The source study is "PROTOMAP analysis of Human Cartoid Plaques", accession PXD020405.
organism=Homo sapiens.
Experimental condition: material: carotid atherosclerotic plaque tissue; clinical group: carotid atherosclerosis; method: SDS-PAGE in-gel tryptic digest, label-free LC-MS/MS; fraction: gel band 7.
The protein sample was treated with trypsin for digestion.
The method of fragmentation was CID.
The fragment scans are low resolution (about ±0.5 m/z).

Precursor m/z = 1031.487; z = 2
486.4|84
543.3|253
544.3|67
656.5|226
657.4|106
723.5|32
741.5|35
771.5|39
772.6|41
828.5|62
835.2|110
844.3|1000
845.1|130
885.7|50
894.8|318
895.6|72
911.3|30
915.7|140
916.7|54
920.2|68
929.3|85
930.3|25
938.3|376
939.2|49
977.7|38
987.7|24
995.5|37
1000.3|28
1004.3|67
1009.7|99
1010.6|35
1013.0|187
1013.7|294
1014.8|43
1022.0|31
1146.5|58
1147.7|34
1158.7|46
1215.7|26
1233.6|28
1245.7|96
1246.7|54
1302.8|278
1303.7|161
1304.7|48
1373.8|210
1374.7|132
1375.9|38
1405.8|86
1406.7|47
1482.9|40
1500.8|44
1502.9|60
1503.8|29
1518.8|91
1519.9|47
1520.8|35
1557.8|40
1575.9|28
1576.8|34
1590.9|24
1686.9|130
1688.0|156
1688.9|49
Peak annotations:
y4: 486.4
y5: 543.3
y6: 656.5
y7: 771.5
y8: 828.5
y9: 915.7
y11: 1158.7
y12: 1245.7
y13: 1302.8
y14: 1373.8
y15: 1502.9
y17: 1686.9
y17++: 844.3
y18++: 894.8
y19++: 938.3
y20++: 987.7
b12: 1146.5
b13: 1233.6
b15: 1405.8
b16: 1518.8
b17: 1575.9
y17-H2O++: 835.2
y19-H2O++: 929.3
b8-H2O: 741.5
b13-H2O: 1215.7
b16-H2O: 1500.8
b17-H2O: 1557.8
y5 iso1: 544.3
y6 iso1: 657.4
y9 iso1: 916.7
y12 iso1: 1246.7
y13 iso1: 1303.7
y14 iso1: 1374.7
b15 iso1: 1406.7
y15 iso1: 1503.8
b16 iso1: 1519.9
y17 iso1: 1688.0
Assignment: SVSTPSEAGSQDSGDLGPLTR selected as M+1
Certainty: 0.85
Alternative assignments: SVSTPSEAGSQ(deam)DSGDLGPLTR (prob. 0.05)
Explained intensity: 74% | Protein: Cytoplasmic dynein 1 intermediate chain 1 (DYNC1I1, O14576) | Location: 102-122 | Organism: Homo sapiens | Precursor neutral mass: 2060.959 Da (M+1 peak) | Order not shown by the fragments: P5-S6, Q11-D12, P18-R21